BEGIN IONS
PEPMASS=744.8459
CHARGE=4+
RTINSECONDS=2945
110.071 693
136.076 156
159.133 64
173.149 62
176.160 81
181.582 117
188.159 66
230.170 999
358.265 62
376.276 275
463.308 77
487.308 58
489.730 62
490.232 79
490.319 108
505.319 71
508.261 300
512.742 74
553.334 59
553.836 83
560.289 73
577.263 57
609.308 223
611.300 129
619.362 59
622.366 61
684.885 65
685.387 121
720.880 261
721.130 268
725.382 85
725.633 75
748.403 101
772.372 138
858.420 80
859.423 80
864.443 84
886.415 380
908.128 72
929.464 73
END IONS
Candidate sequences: {"[TMT6plex]-YDTYNHEENDGS[Phospho]HK[TMT6plex]EENK[TMT6plex]": 0.99}
PTMs: a TMT 6/10/11-plex tag on the N-terminus, phosphorylation on S12, a TMT 6/10/11-plex tag on K14 and a TMT 6/10/11-plex tag on K18; Elemental formula: C115[13C]12H190N30[15N]3O47P; Theoretical neutral mass: 2975.3543 Da; Precursor mass error: +0.1 ppm; Explained intensity: 64%; Backbone bonds with an ion: 9 of 17; Protein's organism: Plasmodium falciparum; Stretches of unproven order: Y1-D2, H6-H13
Labelled peaks: H immonium 110.07, Y immonium 136.08, intact tag 230.17, y1-18 358.27, y1 376.28, int. K[TMT6plex]E 487.31, y2 490.32, b2 508.26, y5^2 553.33, b3 609.31, y3 619.36, y8-98^2 684.89, y4 748.40, b4 772.37, a5 858.42, a5 13C 859.42, b5 886.42

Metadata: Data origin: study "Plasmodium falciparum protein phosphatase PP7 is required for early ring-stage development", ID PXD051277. The origin of the sample is Plasmodium falciparum 3D7. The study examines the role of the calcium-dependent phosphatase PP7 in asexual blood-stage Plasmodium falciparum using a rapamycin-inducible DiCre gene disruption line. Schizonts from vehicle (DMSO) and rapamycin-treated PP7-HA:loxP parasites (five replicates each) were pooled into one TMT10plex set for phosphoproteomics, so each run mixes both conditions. Conditions of this sample: strain: 3D7 DiCre PP7-HA:loxP; material: schizonts (saponin-lysed parasite pellet); medium: RPMI 1640 with Albumax II in human erythrocytes; extract: SMOAC phosphopeptide enrichment, basic reversed-phase fractionation; tmt channels: vehicle (DMSO) vs rapamycin-induced PP7 disruption, 5 each; fraction: fraction 4. The digest was prepared with trypsin. Fragment spectra were generated by HCD and measured on Orbitrap Eclipse.